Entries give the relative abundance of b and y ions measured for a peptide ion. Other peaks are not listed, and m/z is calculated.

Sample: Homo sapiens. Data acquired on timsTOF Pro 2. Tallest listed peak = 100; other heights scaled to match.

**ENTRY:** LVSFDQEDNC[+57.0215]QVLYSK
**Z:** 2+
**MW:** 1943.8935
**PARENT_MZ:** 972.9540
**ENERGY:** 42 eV
510.292 95% <y4>
609.361 54% <y5>
690.346 98% <b6>
819.388 68% <b7>
1048.458 100% <b9>
1435.616 91% <b12>
1498.648 89% <y12>
1645.716 74% <y13>
//

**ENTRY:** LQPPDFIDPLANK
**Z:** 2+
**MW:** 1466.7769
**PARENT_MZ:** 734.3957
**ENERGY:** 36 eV
242.150 66% <b2>
261.156 92% <y2>
542.330 96% <y5>
657.357 94% <y6>
1032.536 100% <y9>
//

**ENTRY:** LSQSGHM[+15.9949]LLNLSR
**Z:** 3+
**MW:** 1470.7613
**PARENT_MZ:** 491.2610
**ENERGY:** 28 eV
262.151 47% <y2>
375.235 45% <y3>
379.169 44% <b7 2+>
435.711 90% <b8 2+>
489.278 57% <y4>
492.253 51% <b9 2+>
500.274 50% <y8 2+>
528.785 40% <y9 2+>
572.301 67% <y10 2+>
602.362 32% <y5>
636.330 11% <y11 2+>
679.846 100% <y12 2+>
715.446 29% <y6>
757.330 37% <b7>
862.482 33% <y7>
870.414 42% <b8>
1143.594 38% <y10>
//

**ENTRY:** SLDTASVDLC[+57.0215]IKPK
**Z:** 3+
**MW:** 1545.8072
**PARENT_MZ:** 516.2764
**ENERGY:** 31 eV
244.166 48% <y2>
372.261 100% <y3>
417.198 38% <b4>
437.247 37% <y7 2+>
485.345 47% <y4>
488.235 23% <b5>
530.297 65% <y9 2+>
575.267 36% <b6>
616.339 45% <y11 2+>
645.375 44% <y5>
673.853 26% <y12 2+>
674.336 30% <b7>
758.459 51% <y6>
873.486 40% <y7>
972.555 34% <y8>
1059.587 52% <y9>
//

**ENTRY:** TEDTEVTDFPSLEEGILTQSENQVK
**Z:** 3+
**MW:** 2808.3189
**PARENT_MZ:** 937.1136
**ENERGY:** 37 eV
447.172 63% <b4>
467.235 100% <y8 2+>
576.215 50% <b5>
675.283 63% <b6>
704.357 55% <y6>
776.331 74% <b7>
832.416 24% <y7>
837.931 75% <y15 2+>
886.457 22% <y16 2+>
891.358 59% <b8>
933.464 35% <y8>
1017.505 56% <y18 2+>
1038.426 48% <b9>
1335.595 11% <b12>
//

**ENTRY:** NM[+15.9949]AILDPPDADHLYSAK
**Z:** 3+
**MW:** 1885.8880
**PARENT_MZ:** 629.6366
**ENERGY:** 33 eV
262.086 11% <b2>
305.182 10% <y3>
333.123 21% <b3>
446.207 8% <b4>
452.730 22% <y8 2+>
468.245 17% <y4>
510.243 15% <y9 2+>
558.770 17% <y10 2+>
559.291 8% <b5>
581.329 5% <y5>
607.296 100% <y11 2+>
664.810 24% <y12 2+>
674.318 12% <b6>
718.388 7% <y6>
721.352 8% <y13 2+>
771.371 7% <b7>
777.894 10% <y14 2+>
813.412 8% <y15 2+>
833.415 10% <y7>
904.452 7% <y8>
1019.479 8% <y9>
1116.532 10% <y10>
1213.585 7% <y11>
1328.612 5% <y12>
//